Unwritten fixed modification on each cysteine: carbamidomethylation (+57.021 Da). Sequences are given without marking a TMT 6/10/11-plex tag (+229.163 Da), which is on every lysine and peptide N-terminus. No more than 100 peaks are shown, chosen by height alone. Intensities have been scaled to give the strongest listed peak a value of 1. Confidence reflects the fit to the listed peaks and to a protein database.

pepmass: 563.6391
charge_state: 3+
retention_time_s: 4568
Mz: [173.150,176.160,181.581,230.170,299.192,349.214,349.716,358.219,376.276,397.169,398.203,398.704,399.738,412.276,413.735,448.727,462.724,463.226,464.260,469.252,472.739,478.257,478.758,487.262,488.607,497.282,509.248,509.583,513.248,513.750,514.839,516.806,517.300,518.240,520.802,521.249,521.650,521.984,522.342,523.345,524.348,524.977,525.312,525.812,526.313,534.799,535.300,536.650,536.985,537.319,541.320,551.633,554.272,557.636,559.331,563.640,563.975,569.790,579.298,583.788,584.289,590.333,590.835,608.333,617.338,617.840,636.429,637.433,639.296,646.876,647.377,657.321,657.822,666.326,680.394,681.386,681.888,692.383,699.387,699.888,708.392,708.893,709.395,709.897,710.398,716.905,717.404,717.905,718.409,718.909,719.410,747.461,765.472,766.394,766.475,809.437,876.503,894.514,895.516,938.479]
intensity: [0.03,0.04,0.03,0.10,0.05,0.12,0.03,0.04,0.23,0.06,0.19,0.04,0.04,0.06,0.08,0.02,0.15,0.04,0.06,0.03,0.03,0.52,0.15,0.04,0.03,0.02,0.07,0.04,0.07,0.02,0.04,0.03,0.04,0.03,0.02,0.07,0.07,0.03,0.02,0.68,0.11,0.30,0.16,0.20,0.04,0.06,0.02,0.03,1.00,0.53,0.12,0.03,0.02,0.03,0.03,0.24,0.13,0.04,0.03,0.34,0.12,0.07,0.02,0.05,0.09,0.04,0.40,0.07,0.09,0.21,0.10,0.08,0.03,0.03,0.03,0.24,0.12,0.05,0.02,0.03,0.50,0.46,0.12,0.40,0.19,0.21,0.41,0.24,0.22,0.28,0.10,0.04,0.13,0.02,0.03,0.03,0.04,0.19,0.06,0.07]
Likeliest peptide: S[+79.9663]LEREEIFK
Confidence in the match: almost certain, 99%
Other contenders: none found
Elemental formula: C67[13C]8H124N15[15N]2O24P
Matched intensity: 44%
Cleavages seen: 8 of 8
Taxon: Plasmodium falciparum
Precursor neutral mass: 1687.895 Da
Residues whose order the peaks leave open: none
What each peak is: 230.170 -> cleaved tag, 349.214 -> b4-H3PO4++, 349.716 -> b4-H3PO4++ iso1, 376.276 -> y1+, 397.169 -> b1+, 398.203 -> b4++, 398.704 -> b4++ iso1, 412.276 -> b2-H3PO4+, 413.735 -> b5-H3PO4++, 462.724 -> b5++, 463.226 -> b5++ iso1, 478.257 -> b6-H3PO4++, 478.758 -> b6-H3PO4++ iso1, 516.806 -> y6-H2O++, 517.300 -> y6-NH3++, 518.240 -> b6-H2O++, 523.345 -> y2+, 524.348 -> y2+ iso1, 525.812 -> y6++, 526.313 -> y6++ iso1, 534.799 -> b7-H3PO4++, 535.300 -> b7-H3PO4++ iso1, 541.320 -> b3-H3PO4+, 557.636 -> precursor-H2O+++, 563.640 -> precursor+++, 563.975 -> precursor+++ iso1, 583.788 -> b7++, 584.289 -> b7++ iso1, 590.333 -> y7++, 590.835 -> y7++ iso1, 608.333 -> b8-H3PO4++, 636.429 -> y3+, 637.433 -> y3+ iso1, 639.296 -> b3+, 646.876 -> y8++, 647.377 -> y8++ iso1, 657.321 -> b8++, 657.822 -> b8++ iso1, 747.461 -> y4-H2O+, 765.472 -> y4+, 766.475 -> y4+ iso1, 876.503 -> y5-H2O+, 894.514 -> y5+, 895.516 -> y5+ iso1

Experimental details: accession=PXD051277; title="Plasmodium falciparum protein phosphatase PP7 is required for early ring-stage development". Sample from Plasmodium falciparum 3D7. Recorded for this sample: strain: 3D7 DiCre PP7-HA:loxP; material: schizonts (saponin-lysed parasite pellet); medium: RPMI 1640 with Albumax II in human erythrocytes; extract: SMOAC phosphopeptide enrichment, basic reversed-phase fractionation; tmt channels: vehicle (DMSO) vs rapamycin-induced PP7 disruption, 5 each; fraction: fraction 4. Proteolytic enzyme: trypsin. Acquisition details: instrument Orbitrap Eclipse, fragmentation CID.